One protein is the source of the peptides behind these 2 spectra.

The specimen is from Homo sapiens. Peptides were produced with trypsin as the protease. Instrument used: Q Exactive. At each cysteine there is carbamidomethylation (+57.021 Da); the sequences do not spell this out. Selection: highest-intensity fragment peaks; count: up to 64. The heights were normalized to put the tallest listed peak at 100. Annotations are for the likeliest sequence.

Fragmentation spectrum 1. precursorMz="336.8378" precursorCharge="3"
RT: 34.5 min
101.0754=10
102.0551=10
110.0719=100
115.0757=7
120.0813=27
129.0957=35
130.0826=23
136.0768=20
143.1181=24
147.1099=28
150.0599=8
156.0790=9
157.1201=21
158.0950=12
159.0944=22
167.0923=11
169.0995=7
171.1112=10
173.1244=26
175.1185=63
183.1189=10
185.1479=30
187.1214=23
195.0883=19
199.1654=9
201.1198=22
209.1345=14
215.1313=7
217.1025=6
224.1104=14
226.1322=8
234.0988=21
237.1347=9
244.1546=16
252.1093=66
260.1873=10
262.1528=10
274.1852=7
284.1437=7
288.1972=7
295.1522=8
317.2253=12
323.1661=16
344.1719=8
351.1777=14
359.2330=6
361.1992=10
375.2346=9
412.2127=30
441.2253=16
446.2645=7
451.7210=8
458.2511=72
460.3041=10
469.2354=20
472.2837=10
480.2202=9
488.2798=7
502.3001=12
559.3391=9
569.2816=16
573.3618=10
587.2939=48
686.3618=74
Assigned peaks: 110.07 -> immonium H | 686.36 -> y5 | 458.25 -> y3 | 252.11 -> internal GGH | 175.12 -> y1 | 587.29 -> y4 | 412.21 -> y6 2+ | 159.09 -> immonium W | 469.24 -> y8 2+ | 195.09 -> internal GH | 569.28 -> y4-H2O | 441.23 -> y3-NH3 | 351.18 -> internal GGHV | 158.10 -> a3 | 167.09 -> internal GH-CO | 102.06 -> immonium E | 361.20 -> y2 | 237.13 -> internal HV | 344.17 -> y2-NH3
Best match: AGGHVEPWR (prob. 0.99)

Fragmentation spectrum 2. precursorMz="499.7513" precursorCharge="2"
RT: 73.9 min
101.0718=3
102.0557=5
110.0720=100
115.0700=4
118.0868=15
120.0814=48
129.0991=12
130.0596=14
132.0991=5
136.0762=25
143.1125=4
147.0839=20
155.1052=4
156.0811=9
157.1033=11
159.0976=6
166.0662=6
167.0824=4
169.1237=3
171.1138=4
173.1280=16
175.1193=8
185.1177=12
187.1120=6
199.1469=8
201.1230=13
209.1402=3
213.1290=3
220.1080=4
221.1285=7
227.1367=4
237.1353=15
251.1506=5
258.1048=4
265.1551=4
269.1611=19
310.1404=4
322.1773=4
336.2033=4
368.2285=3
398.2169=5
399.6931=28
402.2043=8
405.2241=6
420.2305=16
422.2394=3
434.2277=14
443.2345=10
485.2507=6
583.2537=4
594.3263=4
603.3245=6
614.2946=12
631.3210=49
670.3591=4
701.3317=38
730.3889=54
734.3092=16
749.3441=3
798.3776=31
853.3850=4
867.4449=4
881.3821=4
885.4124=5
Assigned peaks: 120.08 -> immonium F | 701.33 -> y5 | 798.38 -> y6 | 399.69 -> y6 2+ | 136.08 -> immonium Y | 173.13 -> a2 | 201.12 -> b2 | 614.29 -> y4 | 175.12 -> y1 | 485.25 -> y3 | 102.06 -> immonium E | 885.41 -> y7
Best match: LSPSEYFR (prob. 0.99)

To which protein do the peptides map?
IgGFc-binding protein (FCGBP, Q9Y6R7).